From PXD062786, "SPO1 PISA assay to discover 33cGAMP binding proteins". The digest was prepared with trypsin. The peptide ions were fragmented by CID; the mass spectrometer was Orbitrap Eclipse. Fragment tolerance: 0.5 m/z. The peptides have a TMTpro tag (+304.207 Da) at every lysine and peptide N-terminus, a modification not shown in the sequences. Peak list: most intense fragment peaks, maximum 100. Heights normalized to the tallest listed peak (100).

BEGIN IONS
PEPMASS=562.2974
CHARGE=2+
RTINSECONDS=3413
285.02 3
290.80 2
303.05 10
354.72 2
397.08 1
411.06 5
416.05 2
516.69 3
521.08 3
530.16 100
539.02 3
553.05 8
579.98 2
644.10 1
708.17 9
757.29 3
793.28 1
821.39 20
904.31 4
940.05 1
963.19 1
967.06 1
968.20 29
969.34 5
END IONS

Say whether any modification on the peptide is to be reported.
Yes. Reportable: oxidation on M1.

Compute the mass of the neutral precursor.
1122.580 Da. Working: subtract the proton mass 1.00728 from the m/z, then multiply by 2.

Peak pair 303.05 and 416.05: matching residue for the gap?
Delta = 113.00; match: leucine or isoleucine (L/I) (residue mass 113.08).

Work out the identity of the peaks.
285.02 [y2-H2O], 303.05 [y2], 416.05 [y3], 553.05 [p-H2O^2+], 708.17 [b4], 821.39 [b5], 968.20 [b6], 969.34 [b6 isotope]

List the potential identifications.
1. M(ox)GAQIFH	99%

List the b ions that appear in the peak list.
b4, b5 and b6.

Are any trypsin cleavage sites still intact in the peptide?
Missed cleavages: none.